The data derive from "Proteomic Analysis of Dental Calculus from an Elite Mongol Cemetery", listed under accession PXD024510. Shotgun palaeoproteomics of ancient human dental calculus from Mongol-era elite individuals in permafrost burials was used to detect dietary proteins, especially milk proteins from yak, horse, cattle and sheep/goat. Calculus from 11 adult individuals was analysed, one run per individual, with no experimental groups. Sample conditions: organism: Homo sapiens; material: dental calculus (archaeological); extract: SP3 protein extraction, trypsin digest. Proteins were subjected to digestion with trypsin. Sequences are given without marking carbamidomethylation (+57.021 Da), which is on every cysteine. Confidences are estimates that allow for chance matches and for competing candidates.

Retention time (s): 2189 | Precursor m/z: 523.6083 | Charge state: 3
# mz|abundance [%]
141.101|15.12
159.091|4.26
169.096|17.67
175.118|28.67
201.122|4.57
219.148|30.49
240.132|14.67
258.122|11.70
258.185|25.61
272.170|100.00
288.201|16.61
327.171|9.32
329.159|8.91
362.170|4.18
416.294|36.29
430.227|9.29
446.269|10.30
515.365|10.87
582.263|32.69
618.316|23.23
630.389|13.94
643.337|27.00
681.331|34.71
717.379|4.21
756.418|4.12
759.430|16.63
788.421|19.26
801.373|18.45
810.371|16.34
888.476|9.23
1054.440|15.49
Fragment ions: {"175.118": "y1", "258.185": "y4^2", "288.201": "y2", "362.170": "DFV internal", "416.294": "y3", "515.365": "y4", "582.263": "b4", "630.389": "y5", "681.331": "b5", "759.430": "y6", "810.371": "b6", "888.476": "y7", "1054.440": "b8"}
Peptide call: YRDFVEEDVKIR (very strong, 99%)
Theoretical neutral mass: 1567.7995 Da
Error: +2.3 ppm
Explained intensity: 44%
Cleavages seen: 8 of 11
Observed mass: 1567.803 Da
Residues whose order the peaks leave open: Y1-F4